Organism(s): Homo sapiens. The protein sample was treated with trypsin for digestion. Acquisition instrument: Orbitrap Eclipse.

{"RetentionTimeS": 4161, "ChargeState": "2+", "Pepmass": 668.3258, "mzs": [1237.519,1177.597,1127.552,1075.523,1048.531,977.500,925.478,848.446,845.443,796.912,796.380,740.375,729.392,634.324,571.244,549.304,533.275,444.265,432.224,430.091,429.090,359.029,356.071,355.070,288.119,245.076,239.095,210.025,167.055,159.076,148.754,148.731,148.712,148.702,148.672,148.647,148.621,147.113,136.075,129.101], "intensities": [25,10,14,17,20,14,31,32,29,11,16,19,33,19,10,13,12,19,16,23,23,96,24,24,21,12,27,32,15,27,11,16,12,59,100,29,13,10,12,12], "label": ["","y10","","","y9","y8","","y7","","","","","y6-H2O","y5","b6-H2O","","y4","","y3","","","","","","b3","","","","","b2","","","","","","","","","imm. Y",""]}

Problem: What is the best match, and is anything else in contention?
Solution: TGEAETITTHYL (almost certain, 99%)

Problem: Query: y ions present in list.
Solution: y3, y4, y5, y7, y8, y9 and y10.

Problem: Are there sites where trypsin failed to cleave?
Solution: No missed cleavages.

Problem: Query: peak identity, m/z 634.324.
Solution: m/z: 634.324 | Ion: y5 | Description: the last 5 residues (TTHYL), charge 1+